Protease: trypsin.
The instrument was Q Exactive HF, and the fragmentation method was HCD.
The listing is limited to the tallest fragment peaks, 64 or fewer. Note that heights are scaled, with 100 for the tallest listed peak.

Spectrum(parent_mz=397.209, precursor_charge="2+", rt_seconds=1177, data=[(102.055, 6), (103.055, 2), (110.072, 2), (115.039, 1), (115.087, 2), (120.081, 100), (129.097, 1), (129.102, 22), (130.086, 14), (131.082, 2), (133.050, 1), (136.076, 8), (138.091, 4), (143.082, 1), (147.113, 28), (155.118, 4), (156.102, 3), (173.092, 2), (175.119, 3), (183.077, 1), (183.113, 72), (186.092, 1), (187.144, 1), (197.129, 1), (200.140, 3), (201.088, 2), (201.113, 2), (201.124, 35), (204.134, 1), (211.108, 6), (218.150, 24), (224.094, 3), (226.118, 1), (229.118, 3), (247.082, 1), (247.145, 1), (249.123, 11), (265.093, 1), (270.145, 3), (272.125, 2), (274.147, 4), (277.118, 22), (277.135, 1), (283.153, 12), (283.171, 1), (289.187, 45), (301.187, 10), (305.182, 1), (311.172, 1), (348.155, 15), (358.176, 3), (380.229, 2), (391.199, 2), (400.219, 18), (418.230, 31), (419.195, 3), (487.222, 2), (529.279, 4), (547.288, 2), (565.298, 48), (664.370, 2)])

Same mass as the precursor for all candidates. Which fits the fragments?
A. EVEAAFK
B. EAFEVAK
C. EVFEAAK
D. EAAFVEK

Candidate C, EVFEAAK.

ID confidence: 99%
Peak labels: 147.113: y(1) | 218.150: y(2) | 289.187: y(3) | 418.230: y(4) | 565.298: y(5) | 283.153: y(5)++ | 664.370: y(6) | 229.118: b(2) | 129.102: y(1)-H2O | 130.086: y(1)-NH3 | 200.140: y(2)-H2O | 400.219: y(4)-H2O | 547.288: y(5)-H2O | 274.147: y(5)-H2O++ | 211.108: b(2)-H2O | 358.176: b(3)-H2O | 487.222: b(4)-H2O | 102.055: a(1) | 201.124: a(2) | 115.087: internal-AA-CO | 143.082: internal-AA | 173.092: internal-EA-CO | 183.077: internal-EA-H2O | 201.088: internal-EA | 247.145: internal-VF | 249.123: internal-FE-CO | 272.125: internal-EAA | 277.118: internal-FE | 348.155: internal-FEA | 419.195: internal-FEAA | 120.081: immonium F